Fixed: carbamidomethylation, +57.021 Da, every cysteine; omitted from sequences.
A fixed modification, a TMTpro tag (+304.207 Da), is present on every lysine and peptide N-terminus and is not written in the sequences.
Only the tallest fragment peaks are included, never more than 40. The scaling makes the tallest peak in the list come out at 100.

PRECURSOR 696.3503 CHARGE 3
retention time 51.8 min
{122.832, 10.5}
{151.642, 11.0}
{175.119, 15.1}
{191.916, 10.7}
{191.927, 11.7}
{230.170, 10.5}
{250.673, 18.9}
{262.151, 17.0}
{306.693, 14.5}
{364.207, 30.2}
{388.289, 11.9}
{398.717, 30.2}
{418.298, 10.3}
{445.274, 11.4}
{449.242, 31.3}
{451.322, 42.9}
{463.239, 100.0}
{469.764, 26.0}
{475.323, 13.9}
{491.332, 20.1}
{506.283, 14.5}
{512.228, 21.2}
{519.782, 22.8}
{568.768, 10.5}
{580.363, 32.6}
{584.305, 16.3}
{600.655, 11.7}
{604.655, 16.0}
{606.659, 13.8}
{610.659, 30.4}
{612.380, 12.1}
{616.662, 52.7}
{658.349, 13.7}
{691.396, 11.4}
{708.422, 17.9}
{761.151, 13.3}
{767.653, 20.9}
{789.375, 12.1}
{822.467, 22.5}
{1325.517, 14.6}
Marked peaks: 451.322 y(1), 580.363 y(2), 708.422 y(3), 822.467 y(4), 418.298 b(1), 475.323 b(2), 612.380 b(3), 306.693 b(3)^2, 364.207 b(4)^2, 512.228 b(6)^2, 568.768 b(7)^2, 691.396 y(3)-NH3, 398.717 b(5)-H3PO4^2, 463.239 b(6)-H3PO4^2, 519.782 b(7)-H3PO4^2, 584.305 b(8)-H3PO4^2
Shortlist:
* IGHDS(+79.97)ELENQEK [0.99]
Elemental formula: C73[13C]14H142N19[15N]4O33P | Error: +2.9 ppm | Bond coverage: 10 of 11 | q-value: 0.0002 | Source protein: Cytoplasmic dynein 1 intermediate chain 1 (Dync1i1, O88485) | Protein positions: 176-187 | Organism: Mus musculus | Precursor neutral mass: 2086.029 Da | Stretches of unproven order: S5-E6

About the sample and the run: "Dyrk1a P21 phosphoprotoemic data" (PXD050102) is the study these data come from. Source species: Mus musculus. Protease: trypsin. The instrument in this experiment was Orbitrap Fusion; ions were fragmented by HCD.